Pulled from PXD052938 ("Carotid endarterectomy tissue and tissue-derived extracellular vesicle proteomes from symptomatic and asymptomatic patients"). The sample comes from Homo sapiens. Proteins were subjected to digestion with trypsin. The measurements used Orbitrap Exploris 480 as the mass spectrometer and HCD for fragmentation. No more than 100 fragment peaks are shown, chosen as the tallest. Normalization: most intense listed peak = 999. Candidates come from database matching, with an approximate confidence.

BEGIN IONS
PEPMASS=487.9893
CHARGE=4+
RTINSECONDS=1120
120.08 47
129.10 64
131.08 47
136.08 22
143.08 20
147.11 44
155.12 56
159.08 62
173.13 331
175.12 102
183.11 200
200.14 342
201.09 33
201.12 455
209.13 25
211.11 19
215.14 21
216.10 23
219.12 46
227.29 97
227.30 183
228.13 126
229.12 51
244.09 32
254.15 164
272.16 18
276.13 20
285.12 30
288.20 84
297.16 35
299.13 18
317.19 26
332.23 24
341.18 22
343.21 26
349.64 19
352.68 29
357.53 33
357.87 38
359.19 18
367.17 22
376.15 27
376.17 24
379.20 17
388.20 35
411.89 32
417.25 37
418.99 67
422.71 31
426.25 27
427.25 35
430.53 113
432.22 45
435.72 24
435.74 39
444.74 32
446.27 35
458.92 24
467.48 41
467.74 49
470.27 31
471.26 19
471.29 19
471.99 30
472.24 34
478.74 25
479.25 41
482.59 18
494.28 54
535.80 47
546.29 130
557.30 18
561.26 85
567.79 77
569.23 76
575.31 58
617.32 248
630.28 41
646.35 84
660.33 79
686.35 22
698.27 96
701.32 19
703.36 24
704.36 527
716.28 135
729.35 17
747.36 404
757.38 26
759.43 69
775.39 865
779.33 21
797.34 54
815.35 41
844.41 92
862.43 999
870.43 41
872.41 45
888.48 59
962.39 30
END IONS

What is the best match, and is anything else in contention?
EERGDEVM[Oxidation]VELAENGKK, 99%

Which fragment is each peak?
147.11: y1 +K, 332.23: y3 +GK, 446.27: y4 +N, 575.31: y5 +E, 646.35: y6 +A, 759.43: y7 +L, 888.48: y8 +E, 444.74: y8(2+), 494.28: y9(2+) +V, 567.79: y10(2+) +M[Oxidation], 617.32: y11(2+) +V, 411.89: y11(3+), 716.28: b6, 815.35: b7 +V, 962.39: b8 +M[Oxidation], 129.10: y1-H2O, 557.30: y5-H2O, 435.74: y8-H2O(2+), 535.80: y10-CH4SO(2+), 569.23: b5-H2O, 285.12: b5-H2O(2+), 698.27: b6-H2O, 349.64: b6-H2O(2+), 797.34: b7-H2O, 471.99: precursor-CH4SO(4+), 472.24: precursor-CH4SO(4+)+i
Likely interfering peptide: ISASAEELR (2+), giving 175.12: y1, 201.12: b2, 272.16: b3, 288.20: y2, 359.19: b4, 417.25: y3, 546.29: y4, 704.36: y6, 775.39: y7, 862.43: y8